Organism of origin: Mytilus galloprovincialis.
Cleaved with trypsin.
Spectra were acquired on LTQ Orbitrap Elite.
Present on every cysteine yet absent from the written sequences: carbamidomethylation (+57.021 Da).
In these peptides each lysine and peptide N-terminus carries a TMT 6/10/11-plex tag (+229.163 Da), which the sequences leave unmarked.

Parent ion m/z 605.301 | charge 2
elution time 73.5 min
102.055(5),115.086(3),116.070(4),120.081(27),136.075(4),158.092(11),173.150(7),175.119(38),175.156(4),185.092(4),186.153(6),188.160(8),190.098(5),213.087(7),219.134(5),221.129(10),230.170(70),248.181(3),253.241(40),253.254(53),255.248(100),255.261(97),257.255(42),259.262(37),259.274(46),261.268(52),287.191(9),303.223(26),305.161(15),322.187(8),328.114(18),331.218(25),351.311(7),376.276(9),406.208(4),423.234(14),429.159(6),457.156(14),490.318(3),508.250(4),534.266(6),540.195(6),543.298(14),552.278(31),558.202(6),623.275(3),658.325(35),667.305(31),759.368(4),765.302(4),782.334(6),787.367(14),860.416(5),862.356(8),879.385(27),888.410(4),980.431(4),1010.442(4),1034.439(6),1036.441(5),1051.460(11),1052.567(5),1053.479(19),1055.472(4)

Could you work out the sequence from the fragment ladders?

Given a precursor m/z of 605.301 and a charge of 2+, the neutral mass equals 1208.587 Da.

The y series goes from the C-terminus, and its starting value is water plus a proton (19.018):
y1 175.119: +156.101 = R
y2 322.187: +147.068 = F
y3 423.234: +101.047 = T
y4 552.278: +129.044 = E
y5 667.305: +115.027 = D
y6 782.334: +115.029 = D
y7 879.385: +97.051 = P
Last y -> MH+ (whole peptide): 330.21 = T with the terminal +229.16

b ions read from the N-terminal end; the starting point is a proton (1.007):
b1 331.218: +330.211 = T with the terminal +229.16
b3 543.298: +212.080 = a gap that may be D + P (this step gives no order)
b4 658.325: +115.027 = D
b5 787.367: +129.042 = E
b6 888.410: +101.043 = T
MH+ minus water minus the last b ion: 303.17 = a gap that may be F + R (this step gives no order)

Result: TPDDETFR, 1208.588 Da (calculated).

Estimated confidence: confident
Labelled peaks:
| m/z | ion |
|---|---|
| 102.055 | imm(E) |
| 120.081 | imm(F) |
| 158.092 | y1-NH3 |
| 175.119 | y1 |
| 230.170 | cleaved tag |
| 303.223 | a1 |
| 305.161 | y2-NH3 |
| 322.187 | y2 |
| 328.114 | internal-PDD |
| 331.218 | b1 |
| 406.208 | y3-NH3 |
| 423.234 | y3 |
| 457.156 | internal-PDDE |
| 534.266 | y4-H2O |
| 543.298 | b3 |
| 552.278 | y4 |
| 558.202 | internal-PDDET |
| 658.325 | b4 |
| 667.305 | y5 |
| 759.368 | a5 |
| 765.302 | y6-NH3 |
| 782.334 | y6 |
| 787.367 | b5 |
| 860.416 | a6 |
| 862.356 | y7-NH3 |
| 879.385 | y7 |
| 888.410 | b6 |